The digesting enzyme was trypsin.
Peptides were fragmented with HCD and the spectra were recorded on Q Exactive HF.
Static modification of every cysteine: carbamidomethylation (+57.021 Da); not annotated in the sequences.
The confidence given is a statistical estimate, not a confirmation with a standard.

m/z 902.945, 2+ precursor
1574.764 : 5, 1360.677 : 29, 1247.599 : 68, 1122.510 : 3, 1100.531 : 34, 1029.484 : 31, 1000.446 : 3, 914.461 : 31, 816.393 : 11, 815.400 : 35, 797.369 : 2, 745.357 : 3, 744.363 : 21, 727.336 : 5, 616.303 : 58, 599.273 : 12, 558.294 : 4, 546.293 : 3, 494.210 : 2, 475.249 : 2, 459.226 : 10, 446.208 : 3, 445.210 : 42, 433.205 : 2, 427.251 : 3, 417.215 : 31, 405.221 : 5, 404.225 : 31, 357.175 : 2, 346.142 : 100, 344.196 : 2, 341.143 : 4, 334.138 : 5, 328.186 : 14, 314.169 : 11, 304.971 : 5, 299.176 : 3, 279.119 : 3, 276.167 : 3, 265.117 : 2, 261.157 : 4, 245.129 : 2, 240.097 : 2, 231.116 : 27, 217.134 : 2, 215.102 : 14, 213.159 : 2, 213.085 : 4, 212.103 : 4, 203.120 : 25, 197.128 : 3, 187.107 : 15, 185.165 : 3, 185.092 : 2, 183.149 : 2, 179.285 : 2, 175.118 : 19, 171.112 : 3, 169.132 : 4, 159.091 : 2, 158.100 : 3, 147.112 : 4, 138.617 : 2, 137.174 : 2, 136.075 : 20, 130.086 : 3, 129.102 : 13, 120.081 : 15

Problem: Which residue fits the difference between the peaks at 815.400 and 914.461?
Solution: Here the gap is 99.061, a match for valine (V) with its residue mass of 99.068.

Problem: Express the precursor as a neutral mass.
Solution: 1803.875 Da, from (m/z − 1.00728) × 2.

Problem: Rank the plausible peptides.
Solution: MVDVIFADVAQPDQTR [near certain, 99%]

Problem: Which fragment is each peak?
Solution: 120.08 is immonium F; 171.11 is int VA; 175.12 is y1; 185.09 is int PD-CO; 185.17 is int VI-CO; 187.11 is int VD-CO; 203.12 is a2; 213.09 is int PD; 213.16 is int VI; 215.10 is int VD; 231.12 is b2; 261.16 is int IF; 276.17 is y2; 314.17 is int VDV; 328.19 is int DVI; 334.14 is int FAD; 341.14 is int QPD; 346.14 is b3; 357.18 is int ADVA; 404.23 is y3; 417.22 is a4; 427.25 is int VDVI; 433.21 is int FADV; 445.21 is b4; 558.29 is b5; 599.27 is y5-NH3; 616.30 is y5; 727.34 is y6-NH3; 744.36 is y6; 815.40 is y7; 914.46 is y8; 1029.48 is y9; 1100.53 is y10; 1247.60 is y11; 1360.68 is y12; 1574.76 is y14